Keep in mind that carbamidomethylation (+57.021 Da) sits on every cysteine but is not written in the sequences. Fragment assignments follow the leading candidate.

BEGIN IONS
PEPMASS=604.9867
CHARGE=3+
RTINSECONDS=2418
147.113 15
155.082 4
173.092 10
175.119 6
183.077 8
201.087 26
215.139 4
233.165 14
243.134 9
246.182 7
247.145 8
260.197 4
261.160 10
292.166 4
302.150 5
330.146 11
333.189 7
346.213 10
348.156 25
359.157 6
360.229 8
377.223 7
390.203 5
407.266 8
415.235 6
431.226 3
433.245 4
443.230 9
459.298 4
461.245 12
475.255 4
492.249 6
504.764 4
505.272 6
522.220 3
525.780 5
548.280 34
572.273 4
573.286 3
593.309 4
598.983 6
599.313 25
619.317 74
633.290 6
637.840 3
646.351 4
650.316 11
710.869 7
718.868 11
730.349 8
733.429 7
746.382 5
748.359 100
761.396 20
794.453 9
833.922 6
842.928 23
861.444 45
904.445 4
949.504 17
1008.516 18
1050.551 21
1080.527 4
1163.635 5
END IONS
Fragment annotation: 147.113 (y1), 246.182 (y2), 377.223 (y3), 492.249 (y4), 733.429 (y6), 949.504 (y8), 475.255 (y8++), 1050.551 (y9), 525.780 (y9++), 1163.635 (y10), 646.351 (y11++), 710.869 (y12++), 761.396 (y13++), 842.928 (y14++), 292.166 (b2), 650.316 (b5), 1080.527 (b9), 718.868 (b12++), 833.922 (b14++), 637.840 (y11-NH3++), 633.290 (b5-NH3), 598.983 (precursor-H2O+++), 599.313 (precursor-NH3+++), 359.157 (int(TEQ)), 522.220 (int(YTEQ))
Assignment: KYTEQITSEKLDMVK [0.99]
PTMs: none; Precursor error: +2.4 ppm; Explained intensity: 30%; Cleavages seen: 12 of 14; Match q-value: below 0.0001; Order not shown by the fragments: S8-E9, K10-L11
Probable co-eluting peptide: EAFLEASQSAR, 2+, precursor 604.80. Ions: 175.119 (y1), 201.087 (b2), 333.189 (y3), 348.156 (b3), 461.245 (y4), 548.280 (y5), 619.317 (y6), 748.359 (y7), 861.444 (y8), 1008.516 (y9)

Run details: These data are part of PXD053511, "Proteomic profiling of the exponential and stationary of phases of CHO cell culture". The sample derives from Cricetulus griseus. Proteolytic enzyme: trypsin. MS/MS on Orbitrap Eclipse, fragmentation by HCD.